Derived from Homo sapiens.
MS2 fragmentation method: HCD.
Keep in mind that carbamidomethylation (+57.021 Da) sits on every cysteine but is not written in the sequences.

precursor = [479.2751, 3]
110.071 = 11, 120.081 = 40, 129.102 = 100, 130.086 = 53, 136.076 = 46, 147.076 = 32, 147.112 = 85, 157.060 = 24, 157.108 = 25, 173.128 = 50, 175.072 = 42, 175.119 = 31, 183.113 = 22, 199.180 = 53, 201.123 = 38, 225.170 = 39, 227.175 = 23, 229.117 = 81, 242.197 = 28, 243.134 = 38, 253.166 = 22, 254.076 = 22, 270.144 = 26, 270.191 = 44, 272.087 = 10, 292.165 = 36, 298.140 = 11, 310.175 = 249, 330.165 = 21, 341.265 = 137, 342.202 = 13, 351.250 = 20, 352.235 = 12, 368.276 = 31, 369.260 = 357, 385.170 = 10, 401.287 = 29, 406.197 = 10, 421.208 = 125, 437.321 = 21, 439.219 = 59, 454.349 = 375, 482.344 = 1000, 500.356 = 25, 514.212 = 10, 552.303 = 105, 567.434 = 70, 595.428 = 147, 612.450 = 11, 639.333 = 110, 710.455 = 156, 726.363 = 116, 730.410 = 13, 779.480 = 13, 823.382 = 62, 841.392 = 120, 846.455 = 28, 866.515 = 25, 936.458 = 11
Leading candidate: RIVLLDSSLEYK [99%]
Chemical formula: C65H110N16O20
Calculated mass: 1434.8082 Da
Explained intensity: 91%
Taxon: Homo sapiens
Explained peaks: y1-H2O+ (129.102); y1-NH3+ (130.086); imm. Y (136.076); y2-NH3++ (147.076); y1+ (147.112); int SS-H2O (157.060); int SL-CO (173.128); int SS (175.072); int SL-H2O (183.113); int LL-CO (199.180); int SL (201.123); int LL (227.175); int LD (229.117); a2+ (242.197); int LE (243.134); b2-NH3+ (253.166); b2+ (270.191); y2-H2O+ (292.165); y2+ (310.175); int SLE (330.165); a3+ (341.265); int LLD (342.202); b3-H2O+ (351.250); b3-NH3+ (352.235); b3+ (369.260); int LEY (406.197); y3-H2O+ (421.208); y3+ (439.219); a4+ (454.349); b4+ (482.344); y4+ (552.303); a5+ (567.434); b5+ (595.428); y5+ (639.333); b6+ (710.455); y6+ (726.363); b7-H2O+ (779.480); y7-H2O+ (823.382); y7+ (841.392); b8-H2O+ (866.515); y8-H2O+ (936.458)